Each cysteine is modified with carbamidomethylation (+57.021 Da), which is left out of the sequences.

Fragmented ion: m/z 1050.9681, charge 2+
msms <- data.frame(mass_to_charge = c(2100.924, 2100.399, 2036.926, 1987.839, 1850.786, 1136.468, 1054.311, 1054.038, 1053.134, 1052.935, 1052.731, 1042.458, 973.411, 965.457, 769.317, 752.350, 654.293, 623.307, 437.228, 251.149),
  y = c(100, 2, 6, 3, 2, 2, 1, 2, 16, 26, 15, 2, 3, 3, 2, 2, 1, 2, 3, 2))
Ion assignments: 2100.924: p | 965.457: b7 | 1987.839: y15 | 437.228: b3 | 973.411: y8 | 1042.458: p-NH3++ | 752.350: b5 | 1136.468: y9 | 251.149: b2 | 1850.786: y14 | 623.307: b4 | 769.317: y6 | 654.293: y5
Peptide matches:
- IHWWENVYGFDM[Oxidation]SCIK | 0.90
Calculated mass: 2099.9234 Da
Mass error: -0.8 ppm
Bonds covered: 9 of 15
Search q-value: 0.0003
Protein: Protein arginine N-methyltransferase 1 (Prmt1, Q9JIF0)
Location: 213-228
Neutral mass: 2099.922 Da

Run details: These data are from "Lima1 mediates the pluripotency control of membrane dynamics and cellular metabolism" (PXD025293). Derived from Mus musculus. Recorded for this sample: treatment: proximity-dependent biotinylation of Lima1 interactors; extract: anti-biotin antibody enrichment of biotinylated peptides. The proteins had been digested by trypsin. Spectrometer: timsTOF Pro. Peaks come from MaxQuant's processed lists, in which most multiply charged fragments are given as 1+.